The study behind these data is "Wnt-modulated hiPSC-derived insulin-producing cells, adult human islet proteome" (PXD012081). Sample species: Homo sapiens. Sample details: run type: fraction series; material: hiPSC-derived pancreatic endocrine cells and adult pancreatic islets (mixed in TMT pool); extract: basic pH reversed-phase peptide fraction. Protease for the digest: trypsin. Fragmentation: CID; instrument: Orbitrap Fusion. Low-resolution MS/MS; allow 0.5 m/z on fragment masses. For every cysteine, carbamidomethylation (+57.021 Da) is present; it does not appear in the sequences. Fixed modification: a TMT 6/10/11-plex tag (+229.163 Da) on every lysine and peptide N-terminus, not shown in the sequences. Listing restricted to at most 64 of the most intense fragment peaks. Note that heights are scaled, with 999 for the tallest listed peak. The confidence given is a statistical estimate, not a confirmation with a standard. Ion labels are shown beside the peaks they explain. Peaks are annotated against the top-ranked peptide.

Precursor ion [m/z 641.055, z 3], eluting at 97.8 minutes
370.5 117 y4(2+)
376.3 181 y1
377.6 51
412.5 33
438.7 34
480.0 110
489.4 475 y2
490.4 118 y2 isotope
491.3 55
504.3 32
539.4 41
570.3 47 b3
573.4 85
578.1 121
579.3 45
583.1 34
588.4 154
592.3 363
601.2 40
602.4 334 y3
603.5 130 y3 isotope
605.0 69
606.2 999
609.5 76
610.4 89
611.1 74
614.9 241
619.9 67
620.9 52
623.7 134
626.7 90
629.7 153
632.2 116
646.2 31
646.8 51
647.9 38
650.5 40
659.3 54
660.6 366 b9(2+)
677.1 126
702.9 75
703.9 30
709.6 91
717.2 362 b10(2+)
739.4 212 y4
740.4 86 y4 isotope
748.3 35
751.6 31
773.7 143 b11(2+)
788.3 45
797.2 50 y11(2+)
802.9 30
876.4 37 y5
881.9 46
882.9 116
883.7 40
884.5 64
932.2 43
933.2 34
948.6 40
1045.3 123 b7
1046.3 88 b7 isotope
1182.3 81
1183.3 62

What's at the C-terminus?
It is lysine (K).

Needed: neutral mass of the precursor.
Take the m/z, subtract 1.00728, multiply what remains by 3, and you get 1920.143 Da.

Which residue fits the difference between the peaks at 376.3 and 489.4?
Peak-to-peak difference 113.1; matches leucine or isoleucine (L/I), residue mass 113.1.

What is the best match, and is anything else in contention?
{"VQLTTCIHHIIK": 0.99}

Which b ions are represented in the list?
b3, b7, b9, b10 and b11.

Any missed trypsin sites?
Zero missed sites.